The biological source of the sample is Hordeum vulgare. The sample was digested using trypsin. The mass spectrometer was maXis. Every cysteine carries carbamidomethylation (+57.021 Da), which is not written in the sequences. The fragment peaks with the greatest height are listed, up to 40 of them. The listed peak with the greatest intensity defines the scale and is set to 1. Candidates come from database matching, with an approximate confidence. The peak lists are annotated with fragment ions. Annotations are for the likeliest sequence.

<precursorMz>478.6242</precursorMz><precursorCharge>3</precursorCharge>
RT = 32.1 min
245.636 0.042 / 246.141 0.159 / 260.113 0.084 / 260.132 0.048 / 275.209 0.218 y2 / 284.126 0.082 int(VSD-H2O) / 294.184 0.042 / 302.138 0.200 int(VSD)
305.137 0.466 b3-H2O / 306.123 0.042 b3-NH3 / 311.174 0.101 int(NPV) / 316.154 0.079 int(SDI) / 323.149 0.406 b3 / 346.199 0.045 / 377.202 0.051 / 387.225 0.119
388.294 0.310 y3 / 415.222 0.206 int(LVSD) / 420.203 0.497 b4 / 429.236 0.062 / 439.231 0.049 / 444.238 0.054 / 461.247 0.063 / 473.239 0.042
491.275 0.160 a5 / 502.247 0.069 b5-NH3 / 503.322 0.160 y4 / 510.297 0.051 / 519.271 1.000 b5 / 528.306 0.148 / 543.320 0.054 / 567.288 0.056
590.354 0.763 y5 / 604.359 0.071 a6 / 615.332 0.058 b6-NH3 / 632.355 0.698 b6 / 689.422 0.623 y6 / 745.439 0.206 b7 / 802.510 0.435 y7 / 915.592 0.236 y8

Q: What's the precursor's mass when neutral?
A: From (m/z − 1.00728) × 3 we get 1432.851 Da.

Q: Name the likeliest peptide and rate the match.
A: HANPVLLVSDIKK
Estimated probability: 99%

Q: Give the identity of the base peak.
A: The peak at m/z 519.271 belongs to b5, i.e. the first 5 residues (HANPV), charge 1+.

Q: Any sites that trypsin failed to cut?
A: 1 found, after K12.

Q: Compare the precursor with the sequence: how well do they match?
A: The calculated m/z equals 478.6207; accordingly, the error equals +7.4 ppm.